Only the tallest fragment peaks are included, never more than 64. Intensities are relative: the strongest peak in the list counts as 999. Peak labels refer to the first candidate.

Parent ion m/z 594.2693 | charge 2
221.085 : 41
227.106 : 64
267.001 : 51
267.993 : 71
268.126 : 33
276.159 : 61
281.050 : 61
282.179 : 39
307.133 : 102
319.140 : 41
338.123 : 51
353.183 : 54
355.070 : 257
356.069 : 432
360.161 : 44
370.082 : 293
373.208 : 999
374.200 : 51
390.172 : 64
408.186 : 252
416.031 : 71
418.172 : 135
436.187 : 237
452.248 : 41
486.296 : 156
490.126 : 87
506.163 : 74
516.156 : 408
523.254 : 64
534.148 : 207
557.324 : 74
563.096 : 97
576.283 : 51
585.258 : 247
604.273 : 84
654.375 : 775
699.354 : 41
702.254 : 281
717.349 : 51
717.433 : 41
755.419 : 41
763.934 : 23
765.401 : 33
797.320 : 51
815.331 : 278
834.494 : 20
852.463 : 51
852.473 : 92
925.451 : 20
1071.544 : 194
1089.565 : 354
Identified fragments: 276.159 is y2 +EK, 373.208 is y3 +P, 486.296 is y4 +L, 557.324 is y5 +A, 654.375 is y6 +P, 755.419 is y7 +T, 852.473 is y8 +P, 702.254 is b7, 815.331 is b8 +L, 436.187 is b5-H3PO4, 516.156 is b5-H2O, 604.273 is b7-H3PO4, 717.349 is b8-H3PO4, 797.320 is b8-H2O, 585.258 is p-H2O++, 282.179 is internal-PAL
Interpretation: (pyro)-QGS(ph)PTPALPEK
Confidence: 98%
Modified residues: cyclisation to pyroglutamate on the N-terminus and phosphorylation on S3
Chemical formula: C49H79N12O20P
Mass error: -2.6 ppm
Measured neutral mass: 1186.524 Da
Order not shown by the fragments: Q1-S3, E10-K11

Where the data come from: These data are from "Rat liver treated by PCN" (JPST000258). Taxonomy: Rattus rattus. Conditions of this sample: material: liver. The peptides come from proteins digested with trypsin. Which instrument? TripleTOF 5600.